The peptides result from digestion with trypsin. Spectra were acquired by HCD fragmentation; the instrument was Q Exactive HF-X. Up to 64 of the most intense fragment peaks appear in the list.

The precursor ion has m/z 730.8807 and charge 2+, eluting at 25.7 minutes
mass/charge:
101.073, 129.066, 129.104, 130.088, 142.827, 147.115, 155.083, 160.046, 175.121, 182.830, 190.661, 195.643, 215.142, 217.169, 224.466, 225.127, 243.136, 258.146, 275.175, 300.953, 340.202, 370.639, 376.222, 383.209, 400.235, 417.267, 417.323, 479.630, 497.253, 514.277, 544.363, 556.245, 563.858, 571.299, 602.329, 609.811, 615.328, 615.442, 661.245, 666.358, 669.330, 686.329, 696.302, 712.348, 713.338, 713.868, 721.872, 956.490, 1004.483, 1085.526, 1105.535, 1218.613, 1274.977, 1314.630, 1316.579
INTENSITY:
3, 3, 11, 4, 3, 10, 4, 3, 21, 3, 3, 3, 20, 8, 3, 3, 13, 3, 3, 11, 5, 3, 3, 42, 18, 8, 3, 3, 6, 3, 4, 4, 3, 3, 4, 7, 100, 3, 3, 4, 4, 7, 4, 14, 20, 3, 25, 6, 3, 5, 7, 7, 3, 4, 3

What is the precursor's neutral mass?
It is 1459.747 Da, since (m/z − 1.00728) × 2 gives that value.

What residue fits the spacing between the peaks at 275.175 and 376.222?
The separation is 101.047, consistent with threonine (T) at residue mass 101.048.

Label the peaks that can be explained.
y(1): 147.12
y(2): 275.18
y(3): 376.22
y(8): 1004.48
y(9): 1105.54
y(10): 1218.61
y(10)++: 609.81
y(11)++: 666.36
b(2): 243.14
b(5): 571.30
b(8): 956.49
b(9): 1085.53
b(11): 1314.63
y(1)-H2O: 129.10
y(1)-NH3: 130.09
y(2)-NH3: 258.15
b(2)-H2O: 225.13
a(2): 215.14
p-H2O++: 721.87
imm. Q: 101.07

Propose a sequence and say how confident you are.
EILTNNRDETQK
P(correct): 99%

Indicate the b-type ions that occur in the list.
b2, b5, b8, b9 and b11.

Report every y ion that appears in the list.
y1, y2, y3, y8, y9, y10 and y11.